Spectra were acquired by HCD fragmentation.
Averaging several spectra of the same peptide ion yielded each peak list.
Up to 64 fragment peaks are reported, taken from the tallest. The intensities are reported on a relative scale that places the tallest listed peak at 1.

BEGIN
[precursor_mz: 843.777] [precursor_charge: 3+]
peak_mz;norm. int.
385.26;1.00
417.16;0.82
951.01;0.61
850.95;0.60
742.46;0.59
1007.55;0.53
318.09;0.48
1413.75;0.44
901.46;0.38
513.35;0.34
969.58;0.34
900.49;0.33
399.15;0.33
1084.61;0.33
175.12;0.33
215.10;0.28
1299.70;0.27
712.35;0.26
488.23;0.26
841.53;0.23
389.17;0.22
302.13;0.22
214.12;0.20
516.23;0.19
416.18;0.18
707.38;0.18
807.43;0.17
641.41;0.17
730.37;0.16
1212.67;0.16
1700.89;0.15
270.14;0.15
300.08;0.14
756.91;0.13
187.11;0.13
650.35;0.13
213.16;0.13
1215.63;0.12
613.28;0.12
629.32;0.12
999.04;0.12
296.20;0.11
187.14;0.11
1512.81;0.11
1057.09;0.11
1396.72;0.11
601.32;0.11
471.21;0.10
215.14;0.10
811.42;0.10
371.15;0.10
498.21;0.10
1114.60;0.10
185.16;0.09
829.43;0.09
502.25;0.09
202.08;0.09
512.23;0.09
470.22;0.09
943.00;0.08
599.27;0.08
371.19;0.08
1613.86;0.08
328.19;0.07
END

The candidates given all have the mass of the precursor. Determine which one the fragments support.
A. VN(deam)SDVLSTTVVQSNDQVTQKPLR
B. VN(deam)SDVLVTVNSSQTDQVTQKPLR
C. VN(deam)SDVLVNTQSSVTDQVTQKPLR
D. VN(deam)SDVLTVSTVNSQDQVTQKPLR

D
b and y ion matches: 22 for A, 22 for B, 19 for C and 32 for D.

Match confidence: 99%
Fragment annotation: 175.12 y1, 385.26 y3, 513.35 y4, 641.41 y5, 742.46 y6, 841.53 y7, 969.58 y8, 1084.61 y9, 1212.67 y10, 1299.70 y11, 650.35 y11^2, 1413.75 y12, 707.38 y12^2, 1512.81 y13, 756.91 y13^2, 1613.86 y14, 807.43 y14^2, 1700.89 y15, 850.95 y15^2, 900.49 y16^2, 951.01 y17^2, 1007.55 y18^2, 1057.09 y19^2, 1114.60 y20^2, 1215.63 y22^2, 215.10 b2, 302.13 b3, 417.16 b4, 516.23 b5, 629.32 b6, 730.37 b7, 829.43 b8, 1396.72 y12-NH3, 999.04 y18-NH3^2, 399.15 b4-H2O, 498.21 b5-H2O, 712.35 b7-H2O, 811.42 b8-H2O, 187.11 a2, 389.17 a4, 488.23 a5, 601.32 a6, 185.16 VL-CO internal, 187.14 LT-CO internal, 202.08 NS internal, 213.16 VL internal, 214.12 VN internal, 215.14 LT internal, 300.08 N(deam)SD-H2O internal, 318.09 N(deam)SD internal, 328.19 DVL internal